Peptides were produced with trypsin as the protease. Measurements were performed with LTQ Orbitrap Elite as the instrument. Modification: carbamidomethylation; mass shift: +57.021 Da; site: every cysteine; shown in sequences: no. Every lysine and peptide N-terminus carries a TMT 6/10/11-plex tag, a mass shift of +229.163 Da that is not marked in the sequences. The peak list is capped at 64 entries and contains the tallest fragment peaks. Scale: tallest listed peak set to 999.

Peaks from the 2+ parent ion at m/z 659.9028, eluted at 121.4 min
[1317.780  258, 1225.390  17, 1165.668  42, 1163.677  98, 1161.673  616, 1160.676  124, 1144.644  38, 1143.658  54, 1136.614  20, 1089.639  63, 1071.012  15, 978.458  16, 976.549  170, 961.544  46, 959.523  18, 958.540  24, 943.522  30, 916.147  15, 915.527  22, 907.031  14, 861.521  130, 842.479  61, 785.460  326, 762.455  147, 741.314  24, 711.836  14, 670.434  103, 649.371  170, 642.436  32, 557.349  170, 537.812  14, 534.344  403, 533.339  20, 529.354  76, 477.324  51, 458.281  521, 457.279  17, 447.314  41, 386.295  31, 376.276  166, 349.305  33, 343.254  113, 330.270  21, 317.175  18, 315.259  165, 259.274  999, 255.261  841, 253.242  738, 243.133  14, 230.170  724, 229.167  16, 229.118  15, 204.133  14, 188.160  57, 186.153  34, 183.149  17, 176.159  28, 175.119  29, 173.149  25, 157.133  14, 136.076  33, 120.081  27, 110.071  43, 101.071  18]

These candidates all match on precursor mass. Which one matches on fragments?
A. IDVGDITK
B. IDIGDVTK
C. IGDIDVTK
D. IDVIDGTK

IDVIDGTK, candidate D. The b and y ions that match come to 10 for A, 8 for B, 6 for C and 14 for D.

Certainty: near certain, 99%
Peak assignments: 230.170 (tag ion), 315.259 (a1), 343.254 (b1), 376.276 (y1), 458.281 (b2), 477.324 (y2), 529.354 (a3), 534.344 (y3), 557.349 (b3), 642.436 (a4), 649.371 (y4), 670.434 (b4), 762.455 (y5), 785.460 (b5), 842.479 (b6), 861.521 (y6), 915.527 (a7), 943.522 (b7), 958.540 (y7-H2O), 959.523 (y7-NH3), 976.549 (y7)